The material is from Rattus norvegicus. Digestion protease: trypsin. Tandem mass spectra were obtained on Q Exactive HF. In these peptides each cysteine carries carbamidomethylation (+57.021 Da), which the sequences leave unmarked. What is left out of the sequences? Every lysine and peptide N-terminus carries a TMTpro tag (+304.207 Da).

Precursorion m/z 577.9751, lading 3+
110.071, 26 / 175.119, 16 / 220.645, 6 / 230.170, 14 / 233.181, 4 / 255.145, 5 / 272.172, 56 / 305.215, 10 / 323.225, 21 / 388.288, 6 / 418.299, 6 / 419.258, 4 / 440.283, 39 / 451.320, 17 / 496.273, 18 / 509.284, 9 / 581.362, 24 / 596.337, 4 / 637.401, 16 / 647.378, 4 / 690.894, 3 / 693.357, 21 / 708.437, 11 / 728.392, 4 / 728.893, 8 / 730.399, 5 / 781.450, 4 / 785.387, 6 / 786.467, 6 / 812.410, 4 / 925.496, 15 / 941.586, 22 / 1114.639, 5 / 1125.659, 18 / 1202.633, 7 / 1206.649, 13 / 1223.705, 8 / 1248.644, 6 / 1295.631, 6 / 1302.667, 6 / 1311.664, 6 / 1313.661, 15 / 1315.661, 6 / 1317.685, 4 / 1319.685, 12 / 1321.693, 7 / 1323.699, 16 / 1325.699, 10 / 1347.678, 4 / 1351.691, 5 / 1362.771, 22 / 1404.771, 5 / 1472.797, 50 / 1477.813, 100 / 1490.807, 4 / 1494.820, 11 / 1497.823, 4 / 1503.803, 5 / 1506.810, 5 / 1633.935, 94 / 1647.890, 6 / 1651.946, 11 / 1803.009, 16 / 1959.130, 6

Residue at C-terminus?
Arginine, symbol R.

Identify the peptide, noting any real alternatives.
LCDKPAS(ph)PR (confidence 99%)

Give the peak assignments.
272.172 y2, 941.586 y6-H3PO4, 1362.771 b7-H3PO4, 693.357 b3, 1125.659 b4, 175.119 y1, 305.215 whole tag, 509.284 y5-H3PO4, 418.299 b1, 255.145 y2-NH3, 647.378 b6 2+

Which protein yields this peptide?
Disks large homolog 2 (Dlg2, Q63622), residues 354 to 362.